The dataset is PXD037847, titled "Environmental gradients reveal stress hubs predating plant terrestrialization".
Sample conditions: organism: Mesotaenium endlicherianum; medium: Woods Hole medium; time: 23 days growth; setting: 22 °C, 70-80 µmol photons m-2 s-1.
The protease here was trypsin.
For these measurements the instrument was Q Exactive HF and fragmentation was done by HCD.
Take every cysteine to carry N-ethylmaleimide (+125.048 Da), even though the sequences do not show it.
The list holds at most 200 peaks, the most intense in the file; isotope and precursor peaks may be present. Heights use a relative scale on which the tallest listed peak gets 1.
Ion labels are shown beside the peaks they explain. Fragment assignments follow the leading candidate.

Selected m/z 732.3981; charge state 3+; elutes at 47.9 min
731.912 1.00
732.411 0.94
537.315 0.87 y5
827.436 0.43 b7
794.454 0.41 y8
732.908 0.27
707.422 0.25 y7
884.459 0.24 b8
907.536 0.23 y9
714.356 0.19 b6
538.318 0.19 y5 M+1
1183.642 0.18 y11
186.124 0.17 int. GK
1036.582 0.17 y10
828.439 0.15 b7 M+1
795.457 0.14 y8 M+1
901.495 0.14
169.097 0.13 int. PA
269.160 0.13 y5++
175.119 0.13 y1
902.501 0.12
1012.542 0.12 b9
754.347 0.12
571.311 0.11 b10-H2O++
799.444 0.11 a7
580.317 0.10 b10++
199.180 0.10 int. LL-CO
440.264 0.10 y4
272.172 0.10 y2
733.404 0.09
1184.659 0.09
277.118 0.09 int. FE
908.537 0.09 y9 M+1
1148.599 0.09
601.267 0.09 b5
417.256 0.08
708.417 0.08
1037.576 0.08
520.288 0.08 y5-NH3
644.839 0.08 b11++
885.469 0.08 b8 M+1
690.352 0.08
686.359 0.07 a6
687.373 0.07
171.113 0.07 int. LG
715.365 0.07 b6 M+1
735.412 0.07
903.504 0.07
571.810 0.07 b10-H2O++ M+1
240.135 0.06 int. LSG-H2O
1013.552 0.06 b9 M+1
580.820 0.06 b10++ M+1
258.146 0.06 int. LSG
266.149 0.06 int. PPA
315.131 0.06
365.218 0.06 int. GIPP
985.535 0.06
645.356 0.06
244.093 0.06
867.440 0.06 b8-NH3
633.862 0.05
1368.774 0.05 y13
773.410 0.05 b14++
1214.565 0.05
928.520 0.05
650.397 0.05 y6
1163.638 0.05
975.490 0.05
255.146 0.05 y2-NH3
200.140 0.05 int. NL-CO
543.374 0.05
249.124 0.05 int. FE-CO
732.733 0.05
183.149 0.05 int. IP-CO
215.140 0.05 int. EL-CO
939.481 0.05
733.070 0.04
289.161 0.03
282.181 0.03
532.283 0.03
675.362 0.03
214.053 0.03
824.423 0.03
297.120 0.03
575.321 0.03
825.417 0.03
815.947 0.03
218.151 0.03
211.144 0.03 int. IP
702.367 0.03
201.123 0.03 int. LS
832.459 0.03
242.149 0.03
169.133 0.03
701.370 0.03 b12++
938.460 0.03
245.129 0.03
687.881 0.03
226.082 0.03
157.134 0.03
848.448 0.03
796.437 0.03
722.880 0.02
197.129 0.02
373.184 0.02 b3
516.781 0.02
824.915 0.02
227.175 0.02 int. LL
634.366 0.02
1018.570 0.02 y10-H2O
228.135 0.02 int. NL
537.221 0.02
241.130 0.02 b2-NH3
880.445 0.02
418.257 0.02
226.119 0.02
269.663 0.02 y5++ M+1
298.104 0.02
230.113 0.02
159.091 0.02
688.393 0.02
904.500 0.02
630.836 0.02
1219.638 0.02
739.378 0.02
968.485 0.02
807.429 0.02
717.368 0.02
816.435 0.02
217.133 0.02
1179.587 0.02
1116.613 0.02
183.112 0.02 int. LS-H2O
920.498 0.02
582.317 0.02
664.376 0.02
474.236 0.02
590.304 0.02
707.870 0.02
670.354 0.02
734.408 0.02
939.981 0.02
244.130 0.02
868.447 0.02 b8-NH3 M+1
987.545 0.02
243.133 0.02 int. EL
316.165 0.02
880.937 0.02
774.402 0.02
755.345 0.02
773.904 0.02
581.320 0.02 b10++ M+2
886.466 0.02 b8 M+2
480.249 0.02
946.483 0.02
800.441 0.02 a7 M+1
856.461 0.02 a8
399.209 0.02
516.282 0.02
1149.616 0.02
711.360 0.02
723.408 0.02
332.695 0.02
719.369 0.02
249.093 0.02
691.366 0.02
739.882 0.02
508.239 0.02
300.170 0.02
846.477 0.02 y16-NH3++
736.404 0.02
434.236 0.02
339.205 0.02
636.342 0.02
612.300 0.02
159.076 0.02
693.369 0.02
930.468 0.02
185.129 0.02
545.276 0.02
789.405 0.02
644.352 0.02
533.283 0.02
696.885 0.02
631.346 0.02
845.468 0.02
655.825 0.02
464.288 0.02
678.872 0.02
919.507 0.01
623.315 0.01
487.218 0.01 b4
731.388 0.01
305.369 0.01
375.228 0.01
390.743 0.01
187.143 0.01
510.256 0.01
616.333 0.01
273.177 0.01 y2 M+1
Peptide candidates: {"TRDNNLLGKFELSGIPPAPR": "99%"}
Modifications: none
Calculated monoisotopic mass: 2194.1859 Da
Share of listed intensity explained: 52%
Cleavages seen: 16 of 19